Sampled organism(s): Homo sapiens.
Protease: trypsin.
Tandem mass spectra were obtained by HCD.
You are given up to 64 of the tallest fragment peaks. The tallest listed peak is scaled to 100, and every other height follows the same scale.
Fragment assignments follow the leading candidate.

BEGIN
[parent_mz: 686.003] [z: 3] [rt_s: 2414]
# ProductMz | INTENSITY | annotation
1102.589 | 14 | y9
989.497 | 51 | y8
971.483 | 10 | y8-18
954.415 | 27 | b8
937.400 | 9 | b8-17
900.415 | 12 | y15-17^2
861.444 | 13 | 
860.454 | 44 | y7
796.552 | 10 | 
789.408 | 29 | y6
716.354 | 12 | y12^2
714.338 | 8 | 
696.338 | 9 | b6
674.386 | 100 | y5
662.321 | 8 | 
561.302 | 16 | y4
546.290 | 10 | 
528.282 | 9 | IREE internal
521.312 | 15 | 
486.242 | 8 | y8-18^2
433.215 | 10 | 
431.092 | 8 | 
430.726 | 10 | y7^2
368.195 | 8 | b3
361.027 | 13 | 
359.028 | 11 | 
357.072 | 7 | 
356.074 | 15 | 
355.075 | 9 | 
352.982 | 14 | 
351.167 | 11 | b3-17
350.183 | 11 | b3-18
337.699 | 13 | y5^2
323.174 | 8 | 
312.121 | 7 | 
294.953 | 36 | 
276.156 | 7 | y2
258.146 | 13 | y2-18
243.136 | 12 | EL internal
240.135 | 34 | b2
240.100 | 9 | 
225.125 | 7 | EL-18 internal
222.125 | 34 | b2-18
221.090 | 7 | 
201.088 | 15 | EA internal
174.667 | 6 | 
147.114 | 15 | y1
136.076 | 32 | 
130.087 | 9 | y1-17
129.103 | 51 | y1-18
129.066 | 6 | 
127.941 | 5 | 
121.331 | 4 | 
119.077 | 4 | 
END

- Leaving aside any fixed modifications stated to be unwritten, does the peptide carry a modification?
  Yes. To be listed: cyclisation to pyroglutamate on the N-terminus.

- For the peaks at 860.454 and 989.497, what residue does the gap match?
  Gap: 129.043 | Match: glutamate (E) | Residue mass: 129.043

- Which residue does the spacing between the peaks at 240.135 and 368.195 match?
  A difference of 128.060 is observed; it matches glutamine (Q), residue mass 128.059.

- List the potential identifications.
  (pyro)-QKQQEAEELEADIREEK (0.99)

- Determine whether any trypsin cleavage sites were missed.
  2 found, after K2 and R14.